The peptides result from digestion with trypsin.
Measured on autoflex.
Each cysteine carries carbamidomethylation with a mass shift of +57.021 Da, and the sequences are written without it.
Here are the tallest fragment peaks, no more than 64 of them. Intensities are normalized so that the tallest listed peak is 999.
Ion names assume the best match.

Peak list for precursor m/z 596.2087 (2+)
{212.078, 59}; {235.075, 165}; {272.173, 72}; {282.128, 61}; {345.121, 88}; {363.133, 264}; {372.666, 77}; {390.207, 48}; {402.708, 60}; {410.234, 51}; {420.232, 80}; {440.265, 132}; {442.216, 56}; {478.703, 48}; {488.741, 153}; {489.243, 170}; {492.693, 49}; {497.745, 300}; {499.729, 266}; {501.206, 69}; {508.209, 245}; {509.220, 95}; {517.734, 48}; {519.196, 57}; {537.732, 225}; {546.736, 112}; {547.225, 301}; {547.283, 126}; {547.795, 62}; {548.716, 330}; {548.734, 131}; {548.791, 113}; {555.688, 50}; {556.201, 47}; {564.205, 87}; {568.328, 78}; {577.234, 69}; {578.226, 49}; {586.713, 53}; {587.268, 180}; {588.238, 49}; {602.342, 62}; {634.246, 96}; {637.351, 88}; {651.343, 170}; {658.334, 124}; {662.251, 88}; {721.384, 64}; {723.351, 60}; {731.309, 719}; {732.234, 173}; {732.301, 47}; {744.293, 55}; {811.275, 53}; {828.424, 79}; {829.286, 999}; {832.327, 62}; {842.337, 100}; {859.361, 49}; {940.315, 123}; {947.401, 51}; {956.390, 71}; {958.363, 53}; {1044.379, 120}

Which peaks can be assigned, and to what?
508.209 → y4
732.234 → y6
829.286 → y7
1044.379 → y9
235.075 → b2
363.133 → b3
410.234 → y4-H3PO4
577.234 → y5-H3PO4
731.309 → y7-H3PO4
811.275 → y7-H2O
859.361 → y8-H3PO4
940.315 → y8-NH3
345.121 → b3-H2O
547.225 → precursor-H3PO4^2

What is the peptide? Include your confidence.
M(+15.99)SQPGS(+79.97)PS(+79.97)PK (secure, 99%)

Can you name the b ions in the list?
b2 and b3.

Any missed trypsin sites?
Count: 0.

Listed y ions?
y4, y6, y7 and y9.